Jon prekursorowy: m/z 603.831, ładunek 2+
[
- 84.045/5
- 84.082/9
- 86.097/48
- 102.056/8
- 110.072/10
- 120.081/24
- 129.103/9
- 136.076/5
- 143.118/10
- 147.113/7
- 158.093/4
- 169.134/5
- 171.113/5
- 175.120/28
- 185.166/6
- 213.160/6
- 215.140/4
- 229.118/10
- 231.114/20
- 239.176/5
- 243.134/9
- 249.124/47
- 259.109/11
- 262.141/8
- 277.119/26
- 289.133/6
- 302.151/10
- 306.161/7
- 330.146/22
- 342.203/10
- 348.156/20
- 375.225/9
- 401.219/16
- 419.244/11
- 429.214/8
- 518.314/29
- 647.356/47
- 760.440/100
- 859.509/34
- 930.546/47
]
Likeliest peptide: EFAVLEVLMR
P(correct): 0.99
Mods: none; Molecular formula: C55H91N13O15S; Theoretical neutral mass: 1205.6478 Da; Intensity explained: 84%; Bonds covered: 8 of 9; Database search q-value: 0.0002; Taxon: Streptomyces rimosus; Observed mass: 1205.647 Da; Residues the ladder does not order: E1-F2
Fragment assignments: imm E-H2O (84.045), imm L/I (86.097), a1 (102.056), imm F (120.081), internal-AV-CO (143.118), y1-NH3 (158.093), internal-AV (171.113), y1 (175.120), internal-VL-CO (185.166), internal-VL (213.160), internal-LE-CO (215.140), internal-EV (229.118), internal-LE (243.134), a2 (249.124), b2-H2O (259.109), b2 (277.119), y2-NH3 (289.133), y2 (306.161), b3-H2O (330.146), internal-VLE (342.203), b3 (348.156), y3 (419.244), b4-H2O (429.214), y4 (518.314), y5 (647.356), y6 (760.440), y7 (859.509), y8 (930.546)

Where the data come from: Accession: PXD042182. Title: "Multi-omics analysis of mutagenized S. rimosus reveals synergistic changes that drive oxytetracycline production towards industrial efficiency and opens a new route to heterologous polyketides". The sample was taken from Streptomyces rimosus subsp. rimosus. Experimental condition: material: cells. The digestion used trypsin. Data were collected on Q Exactive HF. Fragments with a clear isotope pattern were recalculated as singly charged ions.